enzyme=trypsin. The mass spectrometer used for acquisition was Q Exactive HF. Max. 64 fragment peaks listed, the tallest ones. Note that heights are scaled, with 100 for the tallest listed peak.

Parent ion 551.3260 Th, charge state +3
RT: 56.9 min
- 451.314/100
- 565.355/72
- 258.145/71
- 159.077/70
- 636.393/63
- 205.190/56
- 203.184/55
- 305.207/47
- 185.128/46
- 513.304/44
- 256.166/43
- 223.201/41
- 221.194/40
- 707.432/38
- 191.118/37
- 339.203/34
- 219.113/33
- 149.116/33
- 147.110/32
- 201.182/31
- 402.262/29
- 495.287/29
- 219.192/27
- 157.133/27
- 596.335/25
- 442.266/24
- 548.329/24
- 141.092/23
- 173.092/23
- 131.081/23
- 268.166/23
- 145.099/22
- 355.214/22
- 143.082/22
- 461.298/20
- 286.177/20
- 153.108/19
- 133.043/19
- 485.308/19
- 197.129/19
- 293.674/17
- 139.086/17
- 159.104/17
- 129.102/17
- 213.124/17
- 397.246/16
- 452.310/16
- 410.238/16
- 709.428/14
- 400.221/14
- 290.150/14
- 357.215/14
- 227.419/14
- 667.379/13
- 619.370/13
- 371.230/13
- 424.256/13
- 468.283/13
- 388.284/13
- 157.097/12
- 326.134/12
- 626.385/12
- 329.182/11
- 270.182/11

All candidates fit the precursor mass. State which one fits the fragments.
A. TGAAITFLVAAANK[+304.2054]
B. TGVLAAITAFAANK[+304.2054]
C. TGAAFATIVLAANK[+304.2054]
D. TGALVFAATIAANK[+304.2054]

Answer: B
Matched b and y ion counts: 5 for A, 10 for B, 5 for C and 6 for D.

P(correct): 99%
Peak assignments: 451.314: y1 | 565.355: y2 | 258.145: b3 | 159.077: b2 | 636.393: y3 | 513.304: b6 | 256.166: int LAA | 707.432: y4 | 495.287: b6-H2O | 442.266: b5 | 548.329: y2-NH3 | 131.081: a2 | 268.166: int AIT-H2O | 286.177: int AIT | 485.308: a6 | 709.428: b8-H2O | 290.150: int AFA | 357.215: int AAIT | 619.370: y3-NH3 | 371.230: b4 | 424.256: b5-H2O | 626.385: b7 | 270.182: int GVL